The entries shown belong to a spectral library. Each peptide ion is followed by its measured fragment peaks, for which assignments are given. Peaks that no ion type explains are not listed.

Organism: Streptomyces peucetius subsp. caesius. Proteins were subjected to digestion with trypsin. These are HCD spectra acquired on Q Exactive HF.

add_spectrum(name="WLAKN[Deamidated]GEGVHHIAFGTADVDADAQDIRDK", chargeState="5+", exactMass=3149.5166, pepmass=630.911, ms2=[(272.175,80.7,"a2"),(300.170,35.4,"b2"),(302.099,38.2,"internal-N[Deamidated]GE"),(330.127,30.3,"internal-DVD"),(371.207,23.2,"b3"),(418.237,29.7,"y3"),(423.230,56.3,"y7 2+"),(516.257,63.0,"y9 2+"),(531.326,100.0,"y4"),(573.772,93.8,"y10 2+"),(615.800,33.9,"b11 2+"),(616.303,48.2,"b11 2+ isotope"),(623.307,70.0,"y11 2+"),(646.344,51.6,"y5"),(672.346,28.5,"b12 2+"),(680.817,70.0,"y12 2+"),(707.861,66.4,"b13 2+"),(716.340,45.8,"y13 2+"),(757.388,23.5,"y6-NH3"),(774.413,35.7,"y6"),(795.372,30.5,"y15 2+"),(809.908,24.7,"b15 2+"),(810.412,30.5,"b15 2+ isotope"),(845.437,61.0,"y7"),(960.470,69.0,"y8"),(1031.508,49.6,"y9"),(1093.544,36.8,"b10"),(1146.538,50.1,"y10")])
Assignment confidence: probable

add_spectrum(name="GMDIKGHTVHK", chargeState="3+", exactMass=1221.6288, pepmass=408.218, ms2=[(86.097,38.4,"imm(L/I)"),(101.108,3.7,"imm(K)"),(104.053,13.9,"imm(M)"),(110.072,36.0,"imm(H)"),(129.102,100.0,"y1-H2O"),(130.087,15.9,"y1-NH3"),(147.113,19.4,"y1"),(161.074,56.1,"a2"),(189.069,15.6,"b2"),(195.088,3.2,"internal-GH"),(201.124,37.0,"internal-TV"),(247.074,3.9,"internal-MD"),(266.161,20.3,"y2-H2O"),(284.171,12.8,"y2"),(296.134,3.3,"internal-GHT"),(302.171,4.1,"y5-H2O 2+"),(304.096,7.4,"b3"),(330.682,4.4,"y6-H2O 2+"),(338.183,5.9,"internal-HTV"),(339.689,3.6,"y6 2+"),(383.241,3.8,"y3"),(394.729,13.1,"y7-H2O 2+"),(403.735,15.5,"y7 2+"),(451.275,5.9,"y8-H2O 2+"),(451.770,3.8,"y8-NH3 2+"),(460.275,8.6,"y8 2+"),(484.287,6.6,"y4"),(508.786,6.9,"y9-H2O 2+"),(517.792,11.6,"y9 2+"),(621.350,4.7,"y5"),(660.357,15.3,"y6-H2O"),(678.369,22.0,"y6"),(788.449,4.4,"y7-H2O"),(806.459,7.8,"y7")])
Assignment confidence: confident